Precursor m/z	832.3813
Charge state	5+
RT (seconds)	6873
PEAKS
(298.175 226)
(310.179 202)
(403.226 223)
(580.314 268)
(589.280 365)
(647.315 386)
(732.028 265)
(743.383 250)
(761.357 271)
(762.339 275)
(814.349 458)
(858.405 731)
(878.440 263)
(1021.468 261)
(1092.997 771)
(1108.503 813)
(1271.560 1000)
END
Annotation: 580.314 = y4, 743.383 = y5 +Y, 858.405 = y6 +D, 1021.468 = y7 +Y, 1108.503 = y8 +S, 1271.560 = y9 +Y, 1092.997 = y17 2+, 298.175 = internal-PSI
Ranked matches:
- LTPSIYFQHQDEEGNDVSGDKEHFLYSYDYYNKR (confidence 60%)
Observed mass: 4156.870 Da

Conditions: Species of origin: Saccharomyces cerevisiae. The sample: material: whole cell lysate, affinity pulldown eluate; medium: YPD; time: mid-exponential phase. Proteolysis: trypsin. Measured on Q Exactive.